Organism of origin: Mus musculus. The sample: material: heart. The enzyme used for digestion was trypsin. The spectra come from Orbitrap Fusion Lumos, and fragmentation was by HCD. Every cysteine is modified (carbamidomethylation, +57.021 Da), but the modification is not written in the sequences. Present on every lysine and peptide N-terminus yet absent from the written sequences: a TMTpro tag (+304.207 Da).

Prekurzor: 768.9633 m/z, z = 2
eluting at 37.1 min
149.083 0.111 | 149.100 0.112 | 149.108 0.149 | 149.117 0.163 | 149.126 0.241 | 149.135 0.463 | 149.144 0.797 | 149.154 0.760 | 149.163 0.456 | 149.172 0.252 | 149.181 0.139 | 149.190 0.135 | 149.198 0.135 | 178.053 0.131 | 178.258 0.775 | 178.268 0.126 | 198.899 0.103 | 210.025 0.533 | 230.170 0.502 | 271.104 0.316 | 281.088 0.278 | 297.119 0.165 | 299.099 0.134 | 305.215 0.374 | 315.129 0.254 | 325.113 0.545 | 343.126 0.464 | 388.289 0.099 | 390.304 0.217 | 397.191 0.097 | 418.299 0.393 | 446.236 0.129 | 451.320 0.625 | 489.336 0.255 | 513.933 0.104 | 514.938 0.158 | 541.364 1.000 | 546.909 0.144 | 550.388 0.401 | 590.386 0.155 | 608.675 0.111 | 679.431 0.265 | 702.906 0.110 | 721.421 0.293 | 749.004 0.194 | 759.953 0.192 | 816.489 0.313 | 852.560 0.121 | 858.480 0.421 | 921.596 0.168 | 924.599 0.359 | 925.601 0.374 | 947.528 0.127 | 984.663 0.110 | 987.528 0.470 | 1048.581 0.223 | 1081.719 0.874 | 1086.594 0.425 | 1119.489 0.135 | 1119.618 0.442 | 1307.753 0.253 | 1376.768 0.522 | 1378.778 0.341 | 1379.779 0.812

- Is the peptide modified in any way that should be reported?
  None to report.

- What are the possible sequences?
  IATMHEVK (highly likely)

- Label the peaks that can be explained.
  {"451.32": "y1", "987.53": "b6", "1119.62": "y7", "1086.59": "b7", "858.48": "b5", "550.39": "y2", "418.30": "b1", "305.22": "tag ion", "816.49": "y4", "721.42": "b4", "679.43": "y3", "489.34": "b2", "1048.58": "y6", "390.30": "a1", "759.95": "p-18^2", "590.39": "b3", "947.53": "y5"}

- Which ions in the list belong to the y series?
  y1, y2, y3, y4, y5, y6 and y7.

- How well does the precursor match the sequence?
  Using the theoretical m/z of 768.9568, one obtains an error of +8.4 ppm.

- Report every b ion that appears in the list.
  b1, b2, b3, b4, b5, b6 and b7.

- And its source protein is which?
  Elongation factor G, mitochondrial (Gfm1, Q8K0D5), residues 74 to 81.